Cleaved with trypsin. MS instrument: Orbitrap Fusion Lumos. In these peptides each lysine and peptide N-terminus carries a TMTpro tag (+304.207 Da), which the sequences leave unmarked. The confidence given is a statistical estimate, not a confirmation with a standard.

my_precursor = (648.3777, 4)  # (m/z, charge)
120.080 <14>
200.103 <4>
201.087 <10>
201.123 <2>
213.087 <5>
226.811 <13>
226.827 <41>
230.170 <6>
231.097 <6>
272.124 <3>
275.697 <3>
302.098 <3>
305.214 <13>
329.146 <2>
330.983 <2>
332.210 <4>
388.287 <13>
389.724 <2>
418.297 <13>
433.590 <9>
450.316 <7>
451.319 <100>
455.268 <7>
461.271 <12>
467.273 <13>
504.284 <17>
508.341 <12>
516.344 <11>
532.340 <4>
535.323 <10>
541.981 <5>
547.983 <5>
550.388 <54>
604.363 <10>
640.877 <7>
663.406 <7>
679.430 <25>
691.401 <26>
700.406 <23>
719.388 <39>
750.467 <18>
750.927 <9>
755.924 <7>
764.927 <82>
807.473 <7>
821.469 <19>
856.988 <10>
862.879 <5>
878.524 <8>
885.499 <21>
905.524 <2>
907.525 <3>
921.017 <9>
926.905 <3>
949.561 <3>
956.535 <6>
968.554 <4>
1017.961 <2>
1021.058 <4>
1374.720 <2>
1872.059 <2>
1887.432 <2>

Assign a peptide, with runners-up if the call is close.
IGEDFKTELAGAAEVK
Confidence: 99%

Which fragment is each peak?
451.319,y1
550.388,y2
275.697,y2++
679.430,y3
750.467,y4
878.524,y6
949.561,y7
418.297,b1
604.363,b3
719.388,b4
700.406,b7++
764.927,b8++
821.469,b9++
856.988,b10++
885.499,b11++
921.017,b12++
956.535,b13++
1021.058,b14++
640.877,b6-H2O++
691.401,b7-H2O++
755.924,b8-H2O++
200.103,internal AGA
201.087,internal AE
213.087,internal TE-H2O
231.097,internal TE
272.124,internal AAE
302.098,internal GED
329.146,internal GAAE
120.080,immonium F
305.214,tag ion

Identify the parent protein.
Adenylate cyclase (cyaA, Q6MNW4), residues 549 to 564.

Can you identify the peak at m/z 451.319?
The ion observed at m/z 451.319 is y1. It represents the last residue (K), charge 1+.

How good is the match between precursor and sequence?
The m/z calculates to 648.3782, so the error is -0.7 ppm.

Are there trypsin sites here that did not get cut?
1, after K6.